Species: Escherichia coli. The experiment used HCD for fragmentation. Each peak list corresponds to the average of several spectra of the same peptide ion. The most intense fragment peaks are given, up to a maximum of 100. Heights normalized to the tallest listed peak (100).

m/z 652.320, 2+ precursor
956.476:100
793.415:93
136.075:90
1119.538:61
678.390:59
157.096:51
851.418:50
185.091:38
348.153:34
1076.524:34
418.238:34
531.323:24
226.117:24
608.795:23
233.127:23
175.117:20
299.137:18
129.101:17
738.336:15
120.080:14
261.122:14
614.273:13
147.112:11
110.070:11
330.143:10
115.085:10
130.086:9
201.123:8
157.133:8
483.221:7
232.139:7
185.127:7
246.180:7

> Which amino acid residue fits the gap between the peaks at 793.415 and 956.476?
Peak-to-peak difference 163.061; matches tyrosine (Y), residue mass 163.063.

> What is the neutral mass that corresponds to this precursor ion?
1302.625 Da, calculated as (m/z − 1.00728) × 2.

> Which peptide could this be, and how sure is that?
SPYYDFISVGR
Chance of being right: 0.99

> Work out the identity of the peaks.
120.080: imm. F
136.075: imm. Y
157.096: a2
175.117: y1
185.091: b2
201.123: internal IS
232.139: y2
233.127: internal PY-CO
261.122: internal PY
330.143: b3-H2O
348.153: b3
418.238: y4
531.323: y5
608.795: y10(2+)
678.390: y6
793.415: y7
956.476: y8
1119.538: y9

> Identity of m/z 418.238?
The signal at m/z 418.238 is annotated y4: the last 4 residues (SVGR), charge 1+.